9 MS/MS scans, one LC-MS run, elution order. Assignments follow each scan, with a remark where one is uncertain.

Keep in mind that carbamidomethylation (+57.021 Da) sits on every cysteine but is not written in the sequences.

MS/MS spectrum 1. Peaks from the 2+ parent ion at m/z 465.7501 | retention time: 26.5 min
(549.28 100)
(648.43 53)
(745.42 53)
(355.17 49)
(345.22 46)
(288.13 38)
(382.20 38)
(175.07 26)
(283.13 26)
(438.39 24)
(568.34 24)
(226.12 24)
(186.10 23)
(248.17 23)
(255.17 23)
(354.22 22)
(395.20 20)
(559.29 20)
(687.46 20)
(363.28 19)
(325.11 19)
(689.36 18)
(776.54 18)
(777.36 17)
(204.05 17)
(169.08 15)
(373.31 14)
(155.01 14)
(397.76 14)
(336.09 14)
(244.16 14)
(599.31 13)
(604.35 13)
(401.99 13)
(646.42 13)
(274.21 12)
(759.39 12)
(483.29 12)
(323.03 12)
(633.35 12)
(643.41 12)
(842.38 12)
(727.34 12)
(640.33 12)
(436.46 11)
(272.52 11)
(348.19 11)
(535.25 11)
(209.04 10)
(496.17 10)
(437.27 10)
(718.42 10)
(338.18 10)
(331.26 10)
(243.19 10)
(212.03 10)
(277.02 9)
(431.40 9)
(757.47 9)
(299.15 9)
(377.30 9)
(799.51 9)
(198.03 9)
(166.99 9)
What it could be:
1. GPGAVVSTDK	moderate
Observed mass: 929.486 Da
Labelled peaks: 363.28 [y3], 549.28 [y5], 648.43 [y6], 776.54 [y8], 155.01 [b2], 212.03 [b3], 283.13 [b4], 382.20 [b5], 568.34 [b7], 244.16 [y2-18], 345.22 [y3-18], 759.39 [y8-17], 255.17 [a4]

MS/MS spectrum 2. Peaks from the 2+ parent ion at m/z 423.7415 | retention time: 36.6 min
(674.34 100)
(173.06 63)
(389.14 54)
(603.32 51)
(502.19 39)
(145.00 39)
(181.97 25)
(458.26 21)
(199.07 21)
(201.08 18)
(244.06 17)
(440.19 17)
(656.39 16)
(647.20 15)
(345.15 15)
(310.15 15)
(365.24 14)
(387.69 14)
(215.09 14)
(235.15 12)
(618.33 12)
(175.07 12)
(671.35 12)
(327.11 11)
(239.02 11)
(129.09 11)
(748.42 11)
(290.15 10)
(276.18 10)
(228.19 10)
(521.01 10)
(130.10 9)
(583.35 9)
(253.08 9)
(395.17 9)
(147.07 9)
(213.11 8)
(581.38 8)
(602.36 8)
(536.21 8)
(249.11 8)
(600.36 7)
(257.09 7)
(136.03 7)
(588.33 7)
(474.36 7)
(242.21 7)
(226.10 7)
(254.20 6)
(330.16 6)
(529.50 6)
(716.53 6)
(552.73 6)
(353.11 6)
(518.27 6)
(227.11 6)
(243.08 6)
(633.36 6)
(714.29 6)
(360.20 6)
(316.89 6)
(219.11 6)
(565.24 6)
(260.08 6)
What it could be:
1. TAATLVDR	very high
Elemental formula: C35H63N11O13
Calculated mass: 845.4607 Da
Precursor mass error: +9.2 ppm
Bond coverage: 6 of 7
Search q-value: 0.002
Observed mass: 845.468 Da
Labelled peaks: 175.07 [y1], 290.15 [y2], 389.14 [y3], 502.19 [y4], 603.32 [y5], 674.34 [y6], 173.06 [b2], 244.06 [b3], 345.15 [b4], 458.26 [b5], 226.10 [b3-18], 327.11 [b4-18], 440.19 [b5-18], 145.00 [a2]

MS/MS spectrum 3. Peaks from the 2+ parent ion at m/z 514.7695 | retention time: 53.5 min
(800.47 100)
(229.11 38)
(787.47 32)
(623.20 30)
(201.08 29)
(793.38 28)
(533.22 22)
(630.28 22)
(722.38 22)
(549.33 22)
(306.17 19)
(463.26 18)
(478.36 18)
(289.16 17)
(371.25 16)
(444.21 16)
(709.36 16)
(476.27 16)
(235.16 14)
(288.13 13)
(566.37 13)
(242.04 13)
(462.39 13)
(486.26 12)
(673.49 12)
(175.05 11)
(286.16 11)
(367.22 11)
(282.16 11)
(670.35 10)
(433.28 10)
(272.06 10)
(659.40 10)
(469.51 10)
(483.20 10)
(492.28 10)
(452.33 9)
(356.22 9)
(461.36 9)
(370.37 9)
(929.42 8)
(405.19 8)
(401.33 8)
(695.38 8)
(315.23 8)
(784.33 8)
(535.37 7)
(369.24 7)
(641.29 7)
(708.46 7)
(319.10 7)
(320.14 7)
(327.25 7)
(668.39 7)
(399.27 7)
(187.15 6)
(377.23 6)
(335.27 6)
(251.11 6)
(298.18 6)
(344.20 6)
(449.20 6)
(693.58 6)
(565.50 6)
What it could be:
1. VEGIDPEAAK	moderate
Observed mass: 1027.524 Da
Labelled peaks: 289.16 [y3], 630.28 [y6], 800.47 [y8], 929.42 [y9], 229.11 [b2], 286.16 [b3], 399.27 [b4], 272.06 [y3-17], 722.38 [b7-18], 793.38 [b8-18], 371.25 [a4], 201.08 [a2 or y2-17]

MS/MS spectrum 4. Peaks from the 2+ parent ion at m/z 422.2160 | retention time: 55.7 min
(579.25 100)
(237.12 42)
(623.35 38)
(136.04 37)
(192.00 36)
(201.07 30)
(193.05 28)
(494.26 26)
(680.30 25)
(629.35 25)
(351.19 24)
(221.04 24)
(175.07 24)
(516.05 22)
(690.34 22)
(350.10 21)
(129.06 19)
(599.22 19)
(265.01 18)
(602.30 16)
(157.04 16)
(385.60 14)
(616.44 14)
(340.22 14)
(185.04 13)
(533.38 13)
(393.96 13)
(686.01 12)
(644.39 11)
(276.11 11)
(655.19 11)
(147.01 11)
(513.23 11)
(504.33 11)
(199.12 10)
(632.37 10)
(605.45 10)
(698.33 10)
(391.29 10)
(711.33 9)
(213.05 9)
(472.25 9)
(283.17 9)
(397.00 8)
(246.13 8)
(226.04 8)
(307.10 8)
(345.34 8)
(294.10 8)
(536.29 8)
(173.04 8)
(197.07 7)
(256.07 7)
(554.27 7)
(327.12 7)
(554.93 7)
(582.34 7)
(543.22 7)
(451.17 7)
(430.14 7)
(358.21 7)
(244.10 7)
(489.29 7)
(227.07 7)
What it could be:
1. YTEVGFK	moderate
Observed mass: 842.417 Da
Labelled peaks: 147.01 [y1], 294.10 [y2], 351.19 [y3], 579.25 [y5], 680.30 [y6], 265.01 [b2], 393.96 [b3], 129.06 [y1-18], 276.11 [y2-18], 237.12 [a2]

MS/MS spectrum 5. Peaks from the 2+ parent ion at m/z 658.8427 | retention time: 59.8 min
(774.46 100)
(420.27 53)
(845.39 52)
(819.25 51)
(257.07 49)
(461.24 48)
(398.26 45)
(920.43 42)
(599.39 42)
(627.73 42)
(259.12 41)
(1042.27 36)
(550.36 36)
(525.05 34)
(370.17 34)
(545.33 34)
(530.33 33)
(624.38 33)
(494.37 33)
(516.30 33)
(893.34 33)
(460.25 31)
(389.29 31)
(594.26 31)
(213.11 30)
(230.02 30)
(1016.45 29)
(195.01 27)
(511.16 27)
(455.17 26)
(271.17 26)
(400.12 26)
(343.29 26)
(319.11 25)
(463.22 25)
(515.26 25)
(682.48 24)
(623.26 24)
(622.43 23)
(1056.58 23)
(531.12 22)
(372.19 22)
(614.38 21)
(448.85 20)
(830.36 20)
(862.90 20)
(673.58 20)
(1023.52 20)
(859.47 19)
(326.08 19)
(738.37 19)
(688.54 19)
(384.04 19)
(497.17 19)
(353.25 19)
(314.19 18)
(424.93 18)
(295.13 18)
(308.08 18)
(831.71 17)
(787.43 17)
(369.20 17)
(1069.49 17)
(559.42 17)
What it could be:
1. EITQAENAALEK	moderate
Observed mass: 1315.671 Da
Labelled peaks: 389.29 [y3], 460.25 [y4], 774.46 [y7], 845.39 [y8], 594.26 [y11^2+], 372.19 [y3-17], 1056.58 [y10-18], 326.08 [b3-18], 455.17 [b4-17], 1023.52 [b10-18], 515.26 [a5]

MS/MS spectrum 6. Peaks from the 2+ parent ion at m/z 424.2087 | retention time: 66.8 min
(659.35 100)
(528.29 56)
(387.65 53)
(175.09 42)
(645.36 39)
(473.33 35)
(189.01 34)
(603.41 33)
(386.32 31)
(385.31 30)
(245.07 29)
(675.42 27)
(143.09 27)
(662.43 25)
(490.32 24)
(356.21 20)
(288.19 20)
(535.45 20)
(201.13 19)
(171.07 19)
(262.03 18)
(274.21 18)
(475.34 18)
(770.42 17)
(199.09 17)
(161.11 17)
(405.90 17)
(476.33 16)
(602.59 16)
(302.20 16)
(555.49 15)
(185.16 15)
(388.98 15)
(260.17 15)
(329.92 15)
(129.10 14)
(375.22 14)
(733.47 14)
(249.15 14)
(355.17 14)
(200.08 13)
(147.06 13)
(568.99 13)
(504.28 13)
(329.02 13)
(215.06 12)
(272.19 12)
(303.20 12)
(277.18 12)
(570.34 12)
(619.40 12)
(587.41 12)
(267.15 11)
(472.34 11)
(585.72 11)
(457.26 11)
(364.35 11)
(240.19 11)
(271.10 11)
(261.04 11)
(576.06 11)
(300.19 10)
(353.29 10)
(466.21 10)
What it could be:
1. DELDDLK	moderate
2. STMAYFK	very low
The evidence is split between these peptides.
Observed mass: 846.403 Da
Labelled peaks under the best match: 147.06 [y1], 260.17 [y2], 375.22 [y3], 490.32 [y4], 603.41 [y5], 245.07 [b2], 473.33 [b4], 129.10 [y1-18], 570.34 [b5-18]

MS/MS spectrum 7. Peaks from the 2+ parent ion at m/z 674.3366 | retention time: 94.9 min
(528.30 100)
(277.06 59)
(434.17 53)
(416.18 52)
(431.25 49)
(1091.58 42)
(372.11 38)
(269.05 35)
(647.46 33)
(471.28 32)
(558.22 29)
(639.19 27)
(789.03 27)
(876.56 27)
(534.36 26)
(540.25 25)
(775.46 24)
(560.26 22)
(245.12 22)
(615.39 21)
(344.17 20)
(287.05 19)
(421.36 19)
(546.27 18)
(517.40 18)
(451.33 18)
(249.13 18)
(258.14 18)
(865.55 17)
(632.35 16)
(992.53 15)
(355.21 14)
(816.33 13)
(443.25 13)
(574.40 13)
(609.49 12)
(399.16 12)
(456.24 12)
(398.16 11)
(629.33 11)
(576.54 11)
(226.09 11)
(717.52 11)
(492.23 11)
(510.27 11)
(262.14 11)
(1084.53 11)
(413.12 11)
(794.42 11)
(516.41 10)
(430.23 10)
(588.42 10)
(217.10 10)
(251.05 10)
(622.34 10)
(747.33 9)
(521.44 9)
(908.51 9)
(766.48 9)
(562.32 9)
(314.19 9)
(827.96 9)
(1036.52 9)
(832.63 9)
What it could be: unknown
Observed mass: 1346.659 Da

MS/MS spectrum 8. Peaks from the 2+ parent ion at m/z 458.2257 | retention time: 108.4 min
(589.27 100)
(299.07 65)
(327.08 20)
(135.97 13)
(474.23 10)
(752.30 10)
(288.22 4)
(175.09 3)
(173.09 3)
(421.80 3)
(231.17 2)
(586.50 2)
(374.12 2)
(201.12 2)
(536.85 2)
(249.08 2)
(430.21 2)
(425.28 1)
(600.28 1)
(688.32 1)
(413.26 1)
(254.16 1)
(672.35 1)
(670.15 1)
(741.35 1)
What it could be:
1. YYGSAAQR	low
Observed mass: 914.437 Da
Labelled peaks: 175.09 [y1], 589.27 [y6], 752.30 [y7], 327.08 [b2], 299.07 [a2]

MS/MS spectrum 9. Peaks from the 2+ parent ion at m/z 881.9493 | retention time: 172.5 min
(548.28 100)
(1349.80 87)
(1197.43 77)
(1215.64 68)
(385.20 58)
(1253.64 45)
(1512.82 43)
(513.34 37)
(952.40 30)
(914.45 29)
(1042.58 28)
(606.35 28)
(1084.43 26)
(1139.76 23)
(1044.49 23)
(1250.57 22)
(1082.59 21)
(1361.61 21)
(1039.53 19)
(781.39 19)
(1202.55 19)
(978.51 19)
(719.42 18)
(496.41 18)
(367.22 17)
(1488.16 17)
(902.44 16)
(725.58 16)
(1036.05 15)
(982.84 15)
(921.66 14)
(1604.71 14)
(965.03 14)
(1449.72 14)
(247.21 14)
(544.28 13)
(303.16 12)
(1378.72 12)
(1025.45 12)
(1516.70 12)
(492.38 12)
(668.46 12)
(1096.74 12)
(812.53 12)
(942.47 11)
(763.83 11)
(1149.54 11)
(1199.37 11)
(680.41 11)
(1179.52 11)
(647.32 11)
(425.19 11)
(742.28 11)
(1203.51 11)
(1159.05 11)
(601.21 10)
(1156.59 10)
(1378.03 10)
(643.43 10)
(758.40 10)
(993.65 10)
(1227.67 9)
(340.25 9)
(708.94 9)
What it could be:
1. SLITFYEETMYPIR	moderate
Observed mass: 1761.884 Da
Labelled peaks: 385.20 [y3], 548.28 [y4], 601.21 [y9^2+], 1449.72 [y11], 1084.43 [b9], 1215.64 [b10], 1378.72 [b11], 367.22 [y3-18], 544.28 [b5-18], 1197.43 [b10-18], 725.58 [y11^2+ or b6]

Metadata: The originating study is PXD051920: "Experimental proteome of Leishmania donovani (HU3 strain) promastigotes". The sample originates from Leishmania donovani. Mid-log promastigotes lysed in SDS/urea buffer; S-Trap trypsin digestion or short-run SDS-PAGE in-gel digestion with trypsin or chymotrypsin; C18 desalting; nanoLC (180 min gradient, C18) on LTQ-Orbitrap Velos Pro, top-20 DDA with dynamic exclusion. The sample: strain: HU3; material: promastigote cells; time: mid-logarithmic growth phase; medium: RPMI with 10% fetal bovine serum and hemin. Proteolysis: trypsin. The measurements were made on LTQ Orbitrap Velos. Fragments were measured at unit resolution, so match them within 0.5 m/z.